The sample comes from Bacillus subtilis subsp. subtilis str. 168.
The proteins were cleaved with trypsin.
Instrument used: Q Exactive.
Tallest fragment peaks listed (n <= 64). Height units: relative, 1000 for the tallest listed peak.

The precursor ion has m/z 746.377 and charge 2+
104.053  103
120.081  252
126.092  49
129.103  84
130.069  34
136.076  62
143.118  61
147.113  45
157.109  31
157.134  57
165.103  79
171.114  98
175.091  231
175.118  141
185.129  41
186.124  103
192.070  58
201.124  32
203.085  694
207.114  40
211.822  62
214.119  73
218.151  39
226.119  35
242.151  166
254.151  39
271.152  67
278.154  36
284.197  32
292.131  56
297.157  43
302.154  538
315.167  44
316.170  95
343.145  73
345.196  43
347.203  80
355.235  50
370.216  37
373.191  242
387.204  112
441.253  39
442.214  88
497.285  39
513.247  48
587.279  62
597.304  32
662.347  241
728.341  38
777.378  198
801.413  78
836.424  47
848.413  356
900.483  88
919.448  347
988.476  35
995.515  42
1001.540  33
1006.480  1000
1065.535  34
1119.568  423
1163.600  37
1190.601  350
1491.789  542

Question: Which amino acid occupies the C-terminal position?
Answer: Arginine, written R.

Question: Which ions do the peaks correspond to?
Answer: 104.053 (Imm-M), 143.118 (internal AV-CO), 157.109 (y1-H2O), 157.134 (internal AL-CO), 171.114 (internal AV), 175.091 (a2), 175.118 (y1), 185.129 (internal AL), 201.124 (internal LS), 203.085 (b2), 242.151 (internal AVA), 284.197 (internal VAL), 302.154 (b3), 345.196 (a4), 347.203 (y3), 355.235 (internal AVAL), 373.191 (b4), 662.347 (y6), 777.378 (y7), 848.413 (y8), 919.448 (y9), 988.476 (y10-H2O), 1006.480 (y10), 1119.568 (y11), 1190.601 (y12)

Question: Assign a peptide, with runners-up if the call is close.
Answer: MAVALSAADSVETAR, probability 99%

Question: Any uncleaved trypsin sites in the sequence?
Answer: None were missed.

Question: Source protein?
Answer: Formate-dependent phosphoribosylglycinamide formyltransferase (purT, P39771), residues 357 to 371.